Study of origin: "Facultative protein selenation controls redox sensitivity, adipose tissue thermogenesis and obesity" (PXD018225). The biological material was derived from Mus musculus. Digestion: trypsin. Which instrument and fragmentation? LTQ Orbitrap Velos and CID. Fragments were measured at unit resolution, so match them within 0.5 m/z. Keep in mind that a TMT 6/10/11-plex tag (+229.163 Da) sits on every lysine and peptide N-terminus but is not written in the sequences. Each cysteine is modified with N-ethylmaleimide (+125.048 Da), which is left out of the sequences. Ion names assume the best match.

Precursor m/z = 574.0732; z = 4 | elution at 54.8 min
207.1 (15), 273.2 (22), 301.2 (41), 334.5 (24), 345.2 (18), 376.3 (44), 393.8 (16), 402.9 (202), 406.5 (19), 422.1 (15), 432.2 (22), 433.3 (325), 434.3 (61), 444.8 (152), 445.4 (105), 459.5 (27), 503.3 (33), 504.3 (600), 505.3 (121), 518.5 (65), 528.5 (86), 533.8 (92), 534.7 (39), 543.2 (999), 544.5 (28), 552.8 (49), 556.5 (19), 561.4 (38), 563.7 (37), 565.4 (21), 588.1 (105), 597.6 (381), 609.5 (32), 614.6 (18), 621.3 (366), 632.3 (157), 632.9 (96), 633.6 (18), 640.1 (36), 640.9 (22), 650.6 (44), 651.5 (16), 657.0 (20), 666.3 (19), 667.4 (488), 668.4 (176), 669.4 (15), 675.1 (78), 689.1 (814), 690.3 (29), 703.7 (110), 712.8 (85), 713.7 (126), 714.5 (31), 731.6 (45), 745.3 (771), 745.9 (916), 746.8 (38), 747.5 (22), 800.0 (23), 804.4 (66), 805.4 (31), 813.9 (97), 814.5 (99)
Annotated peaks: 376.3 [y1+]; 433.3 [y2+]; 504.3 [y3+]; 667.4 [y4+]; 804.4 [y5+]; 402.9 [y5++]; 459.5 [y6++]; 703.7 [y9++]; 444.8 [b4++]; 632.3 [b6++]; 689.1 [b7++]; 813.9 [b9++]; 543.2 [b9+++]; 597.6 [b10+++]; 621.3 [b11+++]; 745.3 [b8++ or a3+]; 434.3 [y2+ isotope]; 505.3 [y3+ isotope]; 668.4 [y4+ isotope]; 805.4 [y5+ isotope]
Best candidate: DKADFCIIHYAGK
Assignment confidence: 99%
Theoretical neutral mass: 2292.2545 Da; Share of listed intensity explained: 69%; Cleavages seen: 8 of 12; Observed mass: 2292.264 Da; Order not shown by the fragments: D1-D4, F5-C6